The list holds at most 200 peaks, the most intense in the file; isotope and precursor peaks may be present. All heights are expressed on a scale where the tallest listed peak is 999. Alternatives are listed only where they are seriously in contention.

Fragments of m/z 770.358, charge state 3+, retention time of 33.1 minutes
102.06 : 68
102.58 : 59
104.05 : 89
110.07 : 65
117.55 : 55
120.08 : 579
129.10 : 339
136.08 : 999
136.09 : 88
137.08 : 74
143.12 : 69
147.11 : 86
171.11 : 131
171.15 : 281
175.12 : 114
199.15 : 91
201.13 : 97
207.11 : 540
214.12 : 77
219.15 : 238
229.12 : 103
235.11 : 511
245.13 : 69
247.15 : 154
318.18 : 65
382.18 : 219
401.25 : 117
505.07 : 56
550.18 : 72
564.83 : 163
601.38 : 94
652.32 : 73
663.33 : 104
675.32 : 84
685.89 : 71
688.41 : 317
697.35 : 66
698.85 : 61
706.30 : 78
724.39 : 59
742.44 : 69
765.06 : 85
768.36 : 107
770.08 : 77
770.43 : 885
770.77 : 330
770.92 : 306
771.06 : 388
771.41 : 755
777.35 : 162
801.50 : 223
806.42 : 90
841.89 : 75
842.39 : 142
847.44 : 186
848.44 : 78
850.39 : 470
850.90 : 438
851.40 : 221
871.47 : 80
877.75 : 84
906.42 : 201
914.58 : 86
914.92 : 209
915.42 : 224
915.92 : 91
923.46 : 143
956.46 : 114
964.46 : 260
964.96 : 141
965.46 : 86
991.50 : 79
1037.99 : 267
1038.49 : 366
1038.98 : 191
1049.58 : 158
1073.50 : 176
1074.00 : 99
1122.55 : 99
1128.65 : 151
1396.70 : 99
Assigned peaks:
imm Y: 136.08
imm F: 120.08
a2: 207.11
b2: 235.11
y14 2+: 850.39
y14 2+ M+1: 850.90
y17 2+ M+1: 1038.49
y17 2+: 1037.99
y16 2+: 964.46
int. FV-CO: 219.15
y15 2+ M+1: 915.42
y14 2+ M+2: 851.40
b3: 382.18
y15 2+: 914.92
y15-NH3 2+: 906.42
y18 2+: 1073.50
y7: 777.35
int. FV: 247.15
y14-NH3 2+ M+1: 842.39
y16 2+ M+1: 964.96
int. VE: 229.12
y18 2+ M+1: 1074.00
int. VE-CO: 201.13
y15 2+ M+2: 915.92
imm M: 104.05
y16 2+ M+2: 965.46
y6: 706.30
y14-NH3 2+: 841.89
imm Y M+1: 137.08
imm E: 102.06
int. AFV: 318.18
Peptide call: YAFVEPMFRDYLAKDSNNE (confidence 0.90)
Monoisotopic mass: 2308.0470 Da
Intensity explained: 49%
Bonds covered: 7 of 18
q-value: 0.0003
Protein match: ATPase (DEACI_0020, A0A8S0W1J7)
Position in protein: 355-373
Neutral mass: 2308.052 Da
Order not shown by the fragments: P6-L12, K14-E19

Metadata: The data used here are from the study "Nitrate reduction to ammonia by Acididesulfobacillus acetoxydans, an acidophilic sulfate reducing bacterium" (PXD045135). The sample material stems from Acididesulfobacillus acetoxydans. Recorded for this sample: strain: DSM 29876; material: cells; medium: anoxic basal medium with glycerol and yeast extract; time: mid-exponential phase; treatment: nitrate as electron acceptor (20 mM nitrate). The digesting enzyme was trypsin. Mass spectrometer: Orbitrap Exploris 480. Fragmentation method: HCD.